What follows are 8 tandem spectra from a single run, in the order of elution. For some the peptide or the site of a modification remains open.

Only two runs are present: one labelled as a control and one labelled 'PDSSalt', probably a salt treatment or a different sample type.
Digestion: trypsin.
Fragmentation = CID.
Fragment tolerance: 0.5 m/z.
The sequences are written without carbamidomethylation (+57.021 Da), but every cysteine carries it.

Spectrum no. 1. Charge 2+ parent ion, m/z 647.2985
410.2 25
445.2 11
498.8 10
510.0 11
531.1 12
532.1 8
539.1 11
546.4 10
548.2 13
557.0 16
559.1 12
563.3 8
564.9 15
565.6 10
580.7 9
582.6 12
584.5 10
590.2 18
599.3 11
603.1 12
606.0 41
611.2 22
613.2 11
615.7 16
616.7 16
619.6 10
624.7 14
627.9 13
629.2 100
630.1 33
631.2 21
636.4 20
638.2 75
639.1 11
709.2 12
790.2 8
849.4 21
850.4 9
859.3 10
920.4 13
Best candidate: GTSQATAEGASGEK
Certainty: 90%
What each peak is: 638.2 = prec-H2O++, 849.4 = y9+, 548.2 = y6+, 920.4 = y10+, 599.3 = b7-H2O+, 445.2 = b5+, 546.4 = b6+, 850.4 = y9+ iso1

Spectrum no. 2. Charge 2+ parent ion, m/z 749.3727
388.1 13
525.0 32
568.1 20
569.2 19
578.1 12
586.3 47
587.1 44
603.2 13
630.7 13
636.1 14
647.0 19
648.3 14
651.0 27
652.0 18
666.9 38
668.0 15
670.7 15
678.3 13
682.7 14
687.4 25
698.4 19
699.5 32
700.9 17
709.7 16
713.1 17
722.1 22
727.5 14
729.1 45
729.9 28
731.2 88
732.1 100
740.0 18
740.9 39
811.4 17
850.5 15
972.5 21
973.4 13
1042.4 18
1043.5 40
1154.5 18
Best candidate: AAAIQSGGDGPANVNR
Certainty: 90%
What each peak is: 586.3 = y12++, 1043.5 = y11+, 1154.5 = y12-NH3+, 811.4 = b10-NH3+, 727.5 = y7+, 678.3 = y14++, 388.1 = y3+

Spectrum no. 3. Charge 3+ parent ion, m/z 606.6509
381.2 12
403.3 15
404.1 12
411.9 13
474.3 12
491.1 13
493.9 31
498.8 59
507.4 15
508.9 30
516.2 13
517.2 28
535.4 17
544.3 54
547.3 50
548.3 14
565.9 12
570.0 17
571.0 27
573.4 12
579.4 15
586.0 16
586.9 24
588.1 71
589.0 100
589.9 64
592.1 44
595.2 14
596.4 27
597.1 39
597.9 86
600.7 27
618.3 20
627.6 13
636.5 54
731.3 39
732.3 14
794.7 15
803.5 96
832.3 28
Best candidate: LVDRPQNYTLAPESSK
Certainty: 90%
What each peak is: 803.5 = y14++, 636.5 = b11++, 544.3 = b9++, 547.3 = y5+, 731.3 = y7+, 493.9 = b8++, 832.3 = y8+, 618.3 = y6+, 535.4 = b9-H2O++, 548.3 = y5+ iso1, 732.3 = y7+ iso1

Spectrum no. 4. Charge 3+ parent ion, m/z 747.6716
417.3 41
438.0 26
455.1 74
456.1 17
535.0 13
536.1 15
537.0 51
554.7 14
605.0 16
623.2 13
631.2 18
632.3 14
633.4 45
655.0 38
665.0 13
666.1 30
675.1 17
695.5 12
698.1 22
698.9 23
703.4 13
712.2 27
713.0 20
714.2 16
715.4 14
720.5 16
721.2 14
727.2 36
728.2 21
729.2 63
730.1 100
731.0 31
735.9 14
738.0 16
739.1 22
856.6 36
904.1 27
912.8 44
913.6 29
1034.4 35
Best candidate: VRECDDVYAVGDCATINQR
Certainty: 90%
What each peak is: 912.8 = b16++, 417.3 = y3+, 856.6 = b15++, 1034.4 = y9+, 438.0 = b7++, 631.2 = y5+, 554.7 = b9++

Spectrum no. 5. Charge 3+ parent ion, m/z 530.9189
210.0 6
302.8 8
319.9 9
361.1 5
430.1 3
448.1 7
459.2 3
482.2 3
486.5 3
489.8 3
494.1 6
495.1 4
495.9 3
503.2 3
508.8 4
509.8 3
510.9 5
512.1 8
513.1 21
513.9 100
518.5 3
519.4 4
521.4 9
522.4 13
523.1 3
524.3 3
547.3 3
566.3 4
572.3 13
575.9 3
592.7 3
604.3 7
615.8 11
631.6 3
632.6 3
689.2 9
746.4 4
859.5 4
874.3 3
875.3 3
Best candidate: TPSDCLAELGVSADR
Certainty: 90%
What each peak is: 513.9 = b10-H2O++, 572.3 = b11++, 615.8 = b12++, 302.8 = y6++, 604.3 = y6+, 448.1 = y4+, 361.1 = y3+, 547.3 = y5+, 874.3 = b8+, 430.1 = y4-H2O+, 459.2 = y9++

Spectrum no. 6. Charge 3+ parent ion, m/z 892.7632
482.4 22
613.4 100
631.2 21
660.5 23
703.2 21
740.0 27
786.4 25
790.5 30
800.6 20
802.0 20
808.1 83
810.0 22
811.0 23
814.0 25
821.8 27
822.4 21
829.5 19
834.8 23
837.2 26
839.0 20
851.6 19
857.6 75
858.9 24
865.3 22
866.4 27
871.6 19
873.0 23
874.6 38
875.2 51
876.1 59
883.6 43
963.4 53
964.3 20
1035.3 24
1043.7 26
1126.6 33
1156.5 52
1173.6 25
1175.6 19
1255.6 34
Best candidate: VVEVVSGDCIIVADDAAPYGSPSAER
Certainty: 60%
What each peak is: 613.4 = b6+, 857.6 = b17++, 963.4 = y9+, 866.4 = y8+, 821.8 = b16++, 786.4 = b15++, 810.0 = y16++, 482.4 = y9++, 703.2 = y7+, 964.3 = y9+ iso1

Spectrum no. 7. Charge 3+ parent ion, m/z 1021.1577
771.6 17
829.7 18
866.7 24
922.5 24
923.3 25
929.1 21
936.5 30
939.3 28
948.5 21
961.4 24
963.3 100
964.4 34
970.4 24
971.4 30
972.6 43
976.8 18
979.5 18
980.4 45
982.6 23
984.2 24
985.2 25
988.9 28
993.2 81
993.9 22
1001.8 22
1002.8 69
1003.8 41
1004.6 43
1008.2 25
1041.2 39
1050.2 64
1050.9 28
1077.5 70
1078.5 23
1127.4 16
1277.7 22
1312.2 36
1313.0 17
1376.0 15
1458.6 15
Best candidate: SSHLPLTEFDQALDTESLNPGEQIYEK
Certainty: 90%
What each peak is: 963.3 = y8+, 993.2 = b18++, 1077.5 = y9+, 1050.2 = b19++, 1312.2 = b24++, 964.4 = y8+ iso1, 936.5 = b17++, 1078.5 = y9+ iso1, 1277.7 = y11+, 1127.4 = b10+, 1376.0 = y24++, 1458.6 = b26++

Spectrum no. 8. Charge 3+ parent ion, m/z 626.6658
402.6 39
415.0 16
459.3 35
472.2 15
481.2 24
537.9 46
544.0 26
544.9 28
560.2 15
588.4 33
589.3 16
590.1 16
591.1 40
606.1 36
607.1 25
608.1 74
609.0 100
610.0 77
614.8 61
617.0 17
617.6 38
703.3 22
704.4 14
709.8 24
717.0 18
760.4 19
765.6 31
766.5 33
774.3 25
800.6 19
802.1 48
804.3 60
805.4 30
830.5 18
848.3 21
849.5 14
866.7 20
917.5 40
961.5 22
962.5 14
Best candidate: SGTLFDNILITDDAALAK
Certainty: 90%
What each peak is: 804.3 = y8+, 537.9 = b10++, 917.5 = y9+, 459.3 = y9++, 588.4 = y6+ or b11++, 765.6 = b15-H2O++, 805.4 = y8+ iso1, 774.3 = b15++, 481.2 = b9++, 961.5 = b9+, 703.3 = y7+, 848.3 = b8+, 866.7 = b17++, 760.4 = y14++, 472.2 = b9-H2O++, 962.5 = b9+ iso1